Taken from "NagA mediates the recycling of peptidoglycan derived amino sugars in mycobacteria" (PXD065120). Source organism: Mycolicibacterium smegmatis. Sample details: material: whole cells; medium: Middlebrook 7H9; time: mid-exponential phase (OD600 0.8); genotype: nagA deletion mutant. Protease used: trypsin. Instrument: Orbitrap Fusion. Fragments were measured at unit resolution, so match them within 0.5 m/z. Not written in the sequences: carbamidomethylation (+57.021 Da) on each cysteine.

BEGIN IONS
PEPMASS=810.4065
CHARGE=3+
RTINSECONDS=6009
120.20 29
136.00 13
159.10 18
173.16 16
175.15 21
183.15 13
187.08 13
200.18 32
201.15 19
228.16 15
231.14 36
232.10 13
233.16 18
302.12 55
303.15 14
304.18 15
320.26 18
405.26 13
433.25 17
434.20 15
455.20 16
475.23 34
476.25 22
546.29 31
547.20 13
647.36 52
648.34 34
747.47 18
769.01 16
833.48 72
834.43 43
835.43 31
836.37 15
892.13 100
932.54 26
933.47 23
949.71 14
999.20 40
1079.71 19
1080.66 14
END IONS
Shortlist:
1) AEIVVMSNVLGAPETPAMSLDER - 0.60
2) something unlisted - 0.40
Neutral mass: 2428.198 Da
Identified fragments: y1 175.15; b15-H2O^2 747.47; a2 173.16; y2 304.18; b19^2 949.71; b2-H2O 183.15